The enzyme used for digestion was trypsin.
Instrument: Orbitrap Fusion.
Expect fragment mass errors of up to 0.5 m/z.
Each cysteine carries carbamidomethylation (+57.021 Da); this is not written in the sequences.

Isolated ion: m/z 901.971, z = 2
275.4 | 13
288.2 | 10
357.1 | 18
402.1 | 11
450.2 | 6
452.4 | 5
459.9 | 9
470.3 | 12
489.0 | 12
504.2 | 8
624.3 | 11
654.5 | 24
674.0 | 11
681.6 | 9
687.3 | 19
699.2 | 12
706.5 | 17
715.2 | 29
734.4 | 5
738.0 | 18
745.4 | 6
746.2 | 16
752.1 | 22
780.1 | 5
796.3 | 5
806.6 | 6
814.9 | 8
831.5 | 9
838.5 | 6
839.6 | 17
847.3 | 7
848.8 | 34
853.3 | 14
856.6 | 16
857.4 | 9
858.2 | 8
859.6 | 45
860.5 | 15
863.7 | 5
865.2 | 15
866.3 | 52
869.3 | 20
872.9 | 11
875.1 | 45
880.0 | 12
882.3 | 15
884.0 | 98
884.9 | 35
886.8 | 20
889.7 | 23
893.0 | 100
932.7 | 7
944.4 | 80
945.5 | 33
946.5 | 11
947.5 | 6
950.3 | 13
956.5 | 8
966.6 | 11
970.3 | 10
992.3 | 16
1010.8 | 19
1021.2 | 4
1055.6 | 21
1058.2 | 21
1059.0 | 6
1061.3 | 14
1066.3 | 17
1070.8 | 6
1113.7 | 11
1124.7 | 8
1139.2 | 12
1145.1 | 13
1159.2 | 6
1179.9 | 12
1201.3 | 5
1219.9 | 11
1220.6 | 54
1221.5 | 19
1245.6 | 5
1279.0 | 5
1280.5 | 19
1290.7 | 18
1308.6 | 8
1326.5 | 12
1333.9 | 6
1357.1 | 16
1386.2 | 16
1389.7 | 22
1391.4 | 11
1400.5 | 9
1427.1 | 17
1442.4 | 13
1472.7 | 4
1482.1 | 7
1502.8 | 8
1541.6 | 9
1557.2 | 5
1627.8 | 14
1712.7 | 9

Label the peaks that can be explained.
893.0 precursor-H2O++
944.4 y8+
1220.6 y10+
859.6 b7+
945.5 y8+ iso1
1221.5 y10+ iso1
357.1 b3+
746.2 b6+
860.5 b7+ iso1
470.3 b4+
1541.6 b13+
956.5 b8+
504.2 y4-H2O+
847.3 y7+
1333.9 y11+
734.4 y6+
452.4 b4-H2O+

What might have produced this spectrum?
LDQLIYIPLPDEMSR, very high